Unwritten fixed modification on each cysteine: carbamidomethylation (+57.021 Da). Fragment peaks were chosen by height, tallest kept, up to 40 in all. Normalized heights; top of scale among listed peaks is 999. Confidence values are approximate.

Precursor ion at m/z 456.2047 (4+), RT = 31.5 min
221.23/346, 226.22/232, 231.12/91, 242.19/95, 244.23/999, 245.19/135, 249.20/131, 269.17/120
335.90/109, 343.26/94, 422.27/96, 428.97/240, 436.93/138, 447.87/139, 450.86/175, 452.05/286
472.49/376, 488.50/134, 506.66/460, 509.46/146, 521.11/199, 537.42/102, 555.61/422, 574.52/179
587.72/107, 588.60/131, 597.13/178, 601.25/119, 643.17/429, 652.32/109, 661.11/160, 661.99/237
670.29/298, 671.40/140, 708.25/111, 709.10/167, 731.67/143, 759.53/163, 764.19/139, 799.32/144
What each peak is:
244.23 y2
506.66 y12³⁺
643.17 y10²⁺
555.61 y13³⁺
472.49 y4
226.22 y2-H2O
574.52 y9²⁺
601.25 y5
708.25 y11²⁺
343.26 y3
Peptide call: GTFTMHMDHYEEVPK, 0.99
Modified residues: none
Molecular formula: C80H116N20O25S2
Calculated monoisotopic mass: 1820.7862 Da
Error: +1.9 ppm
Explained intensity: 42%
Cleavages seen: 9 of 14
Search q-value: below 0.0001
Taxon: Bacillus subtilis
Residues the ladder does not order: G1-T2, M7-Y10, P14-K15

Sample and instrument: The sample analysed here came from Bacillus subtilis subsp. subtilis NCIB 3610 = ATCC 6051 = DSM 10. Peptides were generated by digestion with trypsin. Fragmentation type: HCD. The fragment scans are low resolution (about ±0.5 m/z).